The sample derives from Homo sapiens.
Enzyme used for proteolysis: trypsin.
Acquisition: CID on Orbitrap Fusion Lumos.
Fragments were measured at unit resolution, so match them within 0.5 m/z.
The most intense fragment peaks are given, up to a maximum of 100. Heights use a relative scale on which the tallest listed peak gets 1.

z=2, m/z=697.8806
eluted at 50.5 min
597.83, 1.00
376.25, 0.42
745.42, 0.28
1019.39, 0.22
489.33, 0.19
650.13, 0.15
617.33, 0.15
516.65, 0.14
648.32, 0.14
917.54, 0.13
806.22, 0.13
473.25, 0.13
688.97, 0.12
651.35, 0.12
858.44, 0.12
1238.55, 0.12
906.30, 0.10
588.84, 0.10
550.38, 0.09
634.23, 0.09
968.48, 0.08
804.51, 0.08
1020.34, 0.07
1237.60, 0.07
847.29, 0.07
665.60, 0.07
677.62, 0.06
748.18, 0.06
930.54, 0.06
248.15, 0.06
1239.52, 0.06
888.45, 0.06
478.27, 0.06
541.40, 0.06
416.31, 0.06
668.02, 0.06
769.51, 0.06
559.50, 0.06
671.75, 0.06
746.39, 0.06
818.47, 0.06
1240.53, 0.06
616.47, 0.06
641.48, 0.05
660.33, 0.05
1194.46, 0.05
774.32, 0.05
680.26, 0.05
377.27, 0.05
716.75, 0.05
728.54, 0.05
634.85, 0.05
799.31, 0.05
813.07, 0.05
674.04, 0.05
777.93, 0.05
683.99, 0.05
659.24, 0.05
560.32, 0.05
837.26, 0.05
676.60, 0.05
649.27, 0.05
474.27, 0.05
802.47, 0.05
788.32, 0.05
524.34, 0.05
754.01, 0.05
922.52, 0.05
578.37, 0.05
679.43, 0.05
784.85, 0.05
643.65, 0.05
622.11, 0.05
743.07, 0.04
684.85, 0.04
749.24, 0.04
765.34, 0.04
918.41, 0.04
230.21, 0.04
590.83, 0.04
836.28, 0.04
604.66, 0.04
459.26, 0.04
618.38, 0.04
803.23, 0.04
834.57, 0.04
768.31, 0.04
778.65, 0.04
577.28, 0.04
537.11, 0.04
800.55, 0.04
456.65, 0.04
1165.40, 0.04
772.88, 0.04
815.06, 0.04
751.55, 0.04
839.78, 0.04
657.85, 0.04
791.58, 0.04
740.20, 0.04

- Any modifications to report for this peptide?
  Yes, a TMT 6/10/11-plex tag on K9.

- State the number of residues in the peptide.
  9 residues in total.

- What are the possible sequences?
  FEEMIQQIK[TMT6plex] (firm, 99%)

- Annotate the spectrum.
  y1+	376.25
y1+ 13C	377.27
y2+	489.33
b4+	537.11
y3+	617.33
y3+ 13C	618.38
b5+	650.13
p-H2O++	688.97
y4+	745.42
y4+ 13C	746.39
y5+	858.44
b7+	906.30
b8+	1019.39
b8+ 13C	1020.34

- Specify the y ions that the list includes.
  y1, y2, y3, y4 and y5.

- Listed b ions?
  b4, b5, b7 and b8.